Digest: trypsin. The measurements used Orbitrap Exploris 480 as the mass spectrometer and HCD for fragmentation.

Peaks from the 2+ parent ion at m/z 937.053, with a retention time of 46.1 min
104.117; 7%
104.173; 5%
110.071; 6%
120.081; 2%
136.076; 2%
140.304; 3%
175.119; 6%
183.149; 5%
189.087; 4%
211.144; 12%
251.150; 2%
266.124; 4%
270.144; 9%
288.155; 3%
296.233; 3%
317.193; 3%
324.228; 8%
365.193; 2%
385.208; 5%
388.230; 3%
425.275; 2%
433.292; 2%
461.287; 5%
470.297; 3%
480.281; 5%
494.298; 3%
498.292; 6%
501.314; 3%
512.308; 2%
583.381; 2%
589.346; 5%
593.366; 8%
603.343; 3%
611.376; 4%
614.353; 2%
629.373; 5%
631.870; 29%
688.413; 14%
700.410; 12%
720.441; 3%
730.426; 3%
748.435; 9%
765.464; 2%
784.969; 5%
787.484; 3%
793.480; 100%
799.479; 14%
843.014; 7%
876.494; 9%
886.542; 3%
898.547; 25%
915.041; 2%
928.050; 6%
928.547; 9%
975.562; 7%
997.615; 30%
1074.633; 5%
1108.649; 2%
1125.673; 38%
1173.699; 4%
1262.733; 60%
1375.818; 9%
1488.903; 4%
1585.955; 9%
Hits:
* TSVPLIHQVVVAQLAAAR [near certain, 99%]
Mods: none
Calculated monoisotopic mass: 1872.0945 Da
Backbone bonds with an ion: 15 of 17
Organism: Streptomyces albidoflavus
Order taken from the database: T1-S2
Labelled peaks: 793.480 [y15(2+)], 1262.733 [y12], 1125.673 [y11], 997.615 [y10], 631.870 [y12(2+)], 898.547 [y9], 688.413 [y13(2+)], 799.479 [y8], 211.144 [int. PL], 700.410 [y7], 1585.955 [y15], 270.144 [b3-H2O], 928.547 [precursor-NH3(2+)], 748.435 [b7], 1375.818 [y13], 876.494 [b8], 593.366 [b6-H2O], 324.228 [int. PLI], 843.014 [y16(2+)], 975.562 [b9], 498.292 [b5], 110.071 [H immonium], 928.050 [precursor-H2O(2+)], 175.119 [y1], 589.346 [int. PLIHQ], 183.149 [int. PL-CO], 784.969 [y15-NH3(2+)], 461.287 [int. PLIH], 629.373 [y6], 480.281 [b5-H2O], 1074.633 [b10], 385.208 [b4], 266.124 [int. HQ], 189.087 [b2], 611.376 [b6], 1488.903 [y14], 1173.699 [b11], 730.426 [b7-H2O], 720.441 [a7], 388.230 [y4], 317.193 [y3], 501.314 [y5], 470.297 [a5], 288.155 [b3], 251.150 [int. IH], 583.381 [a6], 1108.649 [y11-NH3], 614.353 [b12-NH3(2+)], 365.193 [int. HQV]